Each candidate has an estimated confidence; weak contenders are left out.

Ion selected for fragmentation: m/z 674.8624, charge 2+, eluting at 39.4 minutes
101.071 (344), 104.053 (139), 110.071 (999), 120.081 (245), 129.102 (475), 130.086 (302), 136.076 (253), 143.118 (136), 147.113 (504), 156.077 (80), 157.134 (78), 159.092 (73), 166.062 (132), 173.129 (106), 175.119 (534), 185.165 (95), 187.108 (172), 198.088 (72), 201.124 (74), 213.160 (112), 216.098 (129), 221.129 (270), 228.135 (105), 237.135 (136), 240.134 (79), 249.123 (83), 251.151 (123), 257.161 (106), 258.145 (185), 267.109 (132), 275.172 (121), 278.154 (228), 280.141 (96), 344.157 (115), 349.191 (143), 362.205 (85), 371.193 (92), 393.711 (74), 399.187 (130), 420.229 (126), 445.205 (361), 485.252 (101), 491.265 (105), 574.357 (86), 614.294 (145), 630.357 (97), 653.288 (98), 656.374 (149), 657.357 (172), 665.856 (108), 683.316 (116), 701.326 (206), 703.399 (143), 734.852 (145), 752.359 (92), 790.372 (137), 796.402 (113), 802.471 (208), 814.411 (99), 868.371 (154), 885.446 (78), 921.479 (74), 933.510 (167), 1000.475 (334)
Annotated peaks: 147.113 is y1 +K | 275.172 is y2 +Q | 574.357 is y5 +SLV | 703.399 is y6 +E | 802.471 is y7 +V | 933.510 is y8 +M | 216.098 is b2 +QS | 129.102 is y1-H2O | 130.086 is y1-NH3 | 257.161 is y2-H2O | 258.145 is y2-NH3 | 198.088 is b2-H2O | 399.187 is b4-NH3 | 101.071 is a1 | 665.856 is p-H2O^2 | 104.053 is imm. M
Candidates:
* QSSLMVESLVQK, probability 0.99
Mods: none
Chemical formula: C57H101N15O20S
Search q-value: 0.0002
Observed mass: 1347.710 Da
Residues whose order the peaks leave open: Q1-S2, S3-L4, S8-V10

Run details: Proteolysis was carried out with trypsin. Tandem mass spectra were obtained by HCD.